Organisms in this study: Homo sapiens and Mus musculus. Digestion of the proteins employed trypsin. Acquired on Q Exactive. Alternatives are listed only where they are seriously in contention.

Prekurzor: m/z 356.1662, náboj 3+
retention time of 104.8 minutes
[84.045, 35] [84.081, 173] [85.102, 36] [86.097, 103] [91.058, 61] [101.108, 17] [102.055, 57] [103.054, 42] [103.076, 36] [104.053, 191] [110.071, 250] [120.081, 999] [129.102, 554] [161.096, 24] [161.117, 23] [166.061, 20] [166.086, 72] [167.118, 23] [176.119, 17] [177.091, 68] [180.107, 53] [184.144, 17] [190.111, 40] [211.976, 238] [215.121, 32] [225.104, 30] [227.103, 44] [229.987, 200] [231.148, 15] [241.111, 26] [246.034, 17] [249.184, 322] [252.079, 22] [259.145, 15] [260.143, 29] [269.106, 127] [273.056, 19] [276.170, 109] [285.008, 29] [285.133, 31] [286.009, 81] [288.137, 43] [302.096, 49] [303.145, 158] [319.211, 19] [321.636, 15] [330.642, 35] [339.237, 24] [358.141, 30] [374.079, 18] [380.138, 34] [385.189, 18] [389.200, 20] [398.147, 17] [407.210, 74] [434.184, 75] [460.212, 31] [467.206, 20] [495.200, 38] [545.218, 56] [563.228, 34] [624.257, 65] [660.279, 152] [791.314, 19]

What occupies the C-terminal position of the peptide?
The residue is phenylalanine (F).

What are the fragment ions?
84.045 E-H2O immonium, 84.081 K-NH3 immonium, 101.108 K immonium, 102.055 E immonium, 104.053 M immonium, 110.071 H immonium, 120.081 F immonium, 166.086 y(1), 227.103 int. PE, 241.111 int. MH-CO, 259.145 b(2)-NH3, 260.143 int. KM, 269.106 int. MH, 276.170 b(2), 285.133 y(2)-H2O, 303.145 y(2), 321.636 y(5)-H2O++, 330.642 y(5)++, 358.141 int. MPE, 380.138 int. EMH-H2O, 389.200 b(3)-H2O, 398.147 int. EMH, 407.210 b(3), 434.184 y(3), 460.212 y(7)++, 495.200 int. PEMH, 545.218 y(4)-H2O, 563.228 y(4), 660.279 y(5), 791.314 y(6)

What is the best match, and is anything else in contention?
FKMPEMHF
Chance of being right: 99%

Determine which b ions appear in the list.
b2 and b3.

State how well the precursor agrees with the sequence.
The computed m/z is 356.1665; the error is therefore -0.8 ppm.

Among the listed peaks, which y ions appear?
y1, y2, y3, y4, y5, y6 and y7.